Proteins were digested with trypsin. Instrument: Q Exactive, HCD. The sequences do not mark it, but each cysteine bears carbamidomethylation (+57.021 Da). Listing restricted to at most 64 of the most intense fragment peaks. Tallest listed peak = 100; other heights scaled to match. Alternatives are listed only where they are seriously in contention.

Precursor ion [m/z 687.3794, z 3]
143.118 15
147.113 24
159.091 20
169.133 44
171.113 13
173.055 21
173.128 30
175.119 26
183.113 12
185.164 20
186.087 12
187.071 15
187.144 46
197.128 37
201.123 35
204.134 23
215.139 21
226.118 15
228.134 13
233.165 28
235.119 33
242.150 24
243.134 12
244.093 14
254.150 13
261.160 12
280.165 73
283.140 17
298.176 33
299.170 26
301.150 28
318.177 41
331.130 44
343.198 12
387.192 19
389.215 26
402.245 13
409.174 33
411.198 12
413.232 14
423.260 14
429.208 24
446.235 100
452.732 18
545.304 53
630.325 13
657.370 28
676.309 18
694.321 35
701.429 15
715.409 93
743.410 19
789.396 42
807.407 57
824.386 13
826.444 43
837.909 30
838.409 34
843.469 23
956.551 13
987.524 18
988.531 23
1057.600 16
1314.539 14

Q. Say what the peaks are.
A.
- 147.113: y1+
- 204.134: y2+
- 389.215: y4+
- 446.235: y5+
- 545.304: y6+
- 715.409: y8+
- 843.469: y9+
- 956.551: y10+
- 1057.600: y11+
- 261.160: b2+
- 318.177: b3+
- 694.321: b7+
- 807.407: b8+
- 301.150: y3-NH3+
- 429.208: y5-NH3+
- 826.444: y9-NH3+
- 630.325: b7-CH4SO+
- 676.309: b7-H2O+
- 743.410: b8-CH4SO+
- 789.396: b8-H2O+
- 233.165: a2+
- 143.118: int(GL-CO)
- 169.133: int(PV-CO)
- 171.113: int(GL)
- 173.128: int(VT-CO)
- 183.113: int(VT-H2O)
- 186.087: int(QG)
- 187.144: int(TL-CO)
- 197.128: int(PV)
- 201.123: int(VT)
- 215.139: int(TL)
- 228.134: int(VGA)
- 242.150: int(LQ)
- 280.165: int(PVT-H2O)
- 298.176: int(PVT)
- 299.170: int(LQG)
- 343.198: int(TLQ)

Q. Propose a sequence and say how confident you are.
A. IFGM[Oxidation]TAGLPVTLQGLVGANGK (secure, 99%)

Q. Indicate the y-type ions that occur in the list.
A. y1, y2, y4, y5, y6, y8, y9, y10 and y11.

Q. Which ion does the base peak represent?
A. The m/z 446.235 peak is y5+, meaning the last 5 residues (GANGK), charge 1+.